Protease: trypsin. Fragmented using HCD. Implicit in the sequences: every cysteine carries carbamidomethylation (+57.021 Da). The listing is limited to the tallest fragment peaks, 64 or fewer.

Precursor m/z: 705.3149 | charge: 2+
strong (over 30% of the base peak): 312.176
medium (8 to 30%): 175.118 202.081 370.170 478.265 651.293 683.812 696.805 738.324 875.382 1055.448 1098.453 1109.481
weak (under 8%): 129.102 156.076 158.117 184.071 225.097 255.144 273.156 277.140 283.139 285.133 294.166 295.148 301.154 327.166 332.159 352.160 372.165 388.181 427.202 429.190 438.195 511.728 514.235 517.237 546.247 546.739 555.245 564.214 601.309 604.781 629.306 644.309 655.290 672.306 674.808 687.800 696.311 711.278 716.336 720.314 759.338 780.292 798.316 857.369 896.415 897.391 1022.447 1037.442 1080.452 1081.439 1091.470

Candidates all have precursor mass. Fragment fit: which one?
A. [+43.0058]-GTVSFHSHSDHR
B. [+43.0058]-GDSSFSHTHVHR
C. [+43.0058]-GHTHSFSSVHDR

Answer: A

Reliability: 99%
Peak identities:
y2 312.176
y6 738.324
y1 175.118
y7 875.382
y9 1109.481
b4-H2O 370.170
b10 1098.453
y5 651.293
precursor-NH3(2+) 696.805
b2 202.081
y8 1022.447
b3-H2O 283.139
y9(2+) 555.245
y7(2+) 438.195
precursor-H2O(2+) 696.311
y4 514.235
y2-H2O 294.166
b6 672.306
b4 388.181
b7 759.338
b5-H2O 517.237
HS internal 225.097
b2-H2O 184.071
y6-H2O 720.314
SFH internal 372.165
y10(2+) 604.781
y2-NH3 295.148
b10-H2O 1080.452
FH internal 285.133
y8(2+) 511.728
a6 644.309
y7-H2O 857.369
y9-H2O 1091.470
y3 427.202
a3 273.156
y7-H2O(2+) 429.190